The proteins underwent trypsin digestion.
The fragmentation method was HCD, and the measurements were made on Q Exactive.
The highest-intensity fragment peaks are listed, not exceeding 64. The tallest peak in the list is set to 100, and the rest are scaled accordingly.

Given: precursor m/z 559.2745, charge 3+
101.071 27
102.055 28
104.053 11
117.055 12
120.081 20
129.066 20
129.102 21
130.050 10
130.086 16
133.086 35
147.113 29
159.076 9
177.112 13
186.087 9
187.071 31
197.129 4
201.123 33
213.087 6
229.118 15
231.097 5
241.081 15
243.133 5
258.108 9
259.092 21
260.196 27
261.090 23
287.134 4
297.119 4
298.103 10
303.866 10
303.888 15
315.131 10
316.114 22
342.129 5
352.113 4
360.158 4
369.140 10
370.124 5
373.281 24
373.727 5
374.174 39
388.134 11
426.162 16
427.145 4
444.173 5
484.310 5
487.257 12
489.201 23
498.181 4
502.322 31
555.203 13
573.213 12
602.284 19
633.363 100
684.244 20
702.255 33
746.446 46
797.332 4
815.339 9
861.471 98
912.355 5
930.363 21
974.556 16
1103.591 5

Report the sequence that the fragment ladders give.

Precursor m/z 559.2745 at 3+ works out to 1674.802 Da neutral mass.

The y ladder begins at 19.018 (water plus a proton) and is read from the C-terminus:
y1 147.113: +128.095 = K
y2 260.196: +113.083 = L/I
y3 373.281: +113.085 = L/I
y4 502.322: +129.041 = E
y5 633.363: +131.041 = M
y6 746.446: +113.083 = L/I
y7 861.471: +115.025 = D
y8 974.556: +113.085 = L/I
y9 1103.591: +129.035 = E
MH+ - last y ion: 572.22 = a gap of unknown composition

b-ion ladder, read starting at the N-terminus, from a single proton (1.007):
b ion 129.066: +128.059 = a mass that would fit Q, or A + G
b ion 186.087: +57.021 = G
b ion 315.131: +129.044 = E
b ion 444.173: +129.042 = E
b ion 573.213: +129.040 = E
b ion 702.255: +129.042 = E
b ion 815.339: +113.084 = L/I
b ion 930.363: +115.024 = D

These steps get as far as {128.059}GEEEELDLMELLK, leaving the gaps open. L stands for leucine or isoleucine, which have the same mass.

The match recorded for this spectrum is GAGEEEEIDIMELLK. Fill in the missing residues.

GA accounts for the 128.059 gap (calc. 128.059).
Whole peptide: calculated 1674.802 Da, measured 1674.802.

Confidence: firm
Interpreted peaks: 147.113 (y1), 260.196 (y2), 373.281 (y3), 502.322 (y4), 633.363 (y5), 746.446 (y6), 373.727 (y6(2+)), 861.471 (y7), 974.556 (y8), 1103.591 (y9), 129.066 (b2), 186.087 (b3), 315.131 (b4), 444.173 (b5), 573.213 (b6), 702.255 (b7), 815.339 (b8), 930.363 (b9), 129.102 (y1-H2O), 130.086 (y1-NH3), 484.310 (y4-H2O), 297.119 (b4-H2O), 426.162 (b5-H2O), 555.203 (b6-H2O), 684.244 (b7-H2O), 797.332 (b8-H2O), 912.355 (b9-H2O), 101.071 (a2), 287.134 (a4), 159.076 (internal GE-CO), 187.071 (internal GE), 201.123 (internal ID-CO), 229.118 (internal ID), 231.097 (internal EE-CO), 241.081 (internal EE-H2O), 243.133 (internal EI), 258.108 (internal AGE), 259.092 (internal EE), 261.090 (internal ME), 298.103 (internal GEE-H2O), 316.114 (internal GEE), 360.158 (internal DIM), 370.124 (internal EEE-H2O), 374.174 (internal IME), 388.134 (internal EEE), 487.257 (internal IMEL), 489.201 (internal DIME), 102.055 (imm. E), 104.053 (imm. M)